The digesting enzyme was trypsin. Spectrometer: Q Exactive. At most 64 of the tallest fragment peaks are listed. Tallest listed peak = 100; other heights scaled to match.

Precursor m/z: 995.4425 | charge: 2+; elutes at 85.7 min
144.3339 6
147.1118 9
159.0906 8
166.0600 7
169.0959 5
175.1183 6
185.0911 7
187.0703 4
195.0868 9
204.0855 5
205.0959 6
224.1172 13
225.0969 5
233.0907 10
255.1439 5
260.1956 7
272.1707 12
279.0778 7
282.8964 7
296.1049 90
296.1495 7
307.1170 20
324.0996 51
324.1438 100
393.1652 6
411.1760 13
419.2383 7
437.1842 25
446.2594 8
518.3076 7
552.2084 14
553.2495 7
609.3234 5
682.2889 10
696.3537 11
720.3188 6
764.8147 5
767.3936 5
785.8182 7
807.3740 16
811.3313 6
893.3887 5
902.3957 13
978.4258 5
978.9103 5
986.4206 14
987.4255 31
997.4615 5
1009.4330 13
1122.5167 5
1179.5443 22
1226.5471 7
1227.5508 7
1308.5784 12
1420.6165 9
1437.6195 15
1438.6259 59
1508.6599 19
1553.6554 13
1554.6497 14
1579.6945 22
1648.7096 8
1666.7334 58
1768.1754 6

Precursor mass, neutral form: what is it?
The expression (m/z − 1.00728) × 2 evaluates to 1988.870 Da.

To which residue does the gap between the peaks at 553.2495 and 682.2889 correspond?
The peaks are 129.0394 apart, matching glutamate (E) with residue mass 129.0426.

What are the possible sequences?
WHSAAEEGLSDC(cam)EVFPR
Reliability: secure

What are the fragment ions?
159.0906 = Imm-W, 175.1183 = y_1, 187.0703 = internal EG, 225.0969 = internal HS, 255.1439 = y_2-NH3, 272.1707 = y_2, 296.1495 = a_2, 324.1438 = b_2, 393.1652 = b_3-H2O, 411.1760 = b_3, 419.2383 = y_3, 518.3076 = y_4, 553.2495 = b_5, 682.2889 = b_6, 807.3740 = y_6, 811.3313 = b_7, 893.3887 = y_16-H2O²⁺, 902.3957 = y_16²⁺, 986.4206 = precursor-H2O²⁺, 1009.4330 = y_8, 1122.5167 = y_9, 1179.5443 = y_10, 1308.5784 = y_11, 1437.6195 = y_12, 1508.6599 = y_13, 1579.6945 = y_14, 1648.7096 = y_15-H2O, 1666.7334 = y_15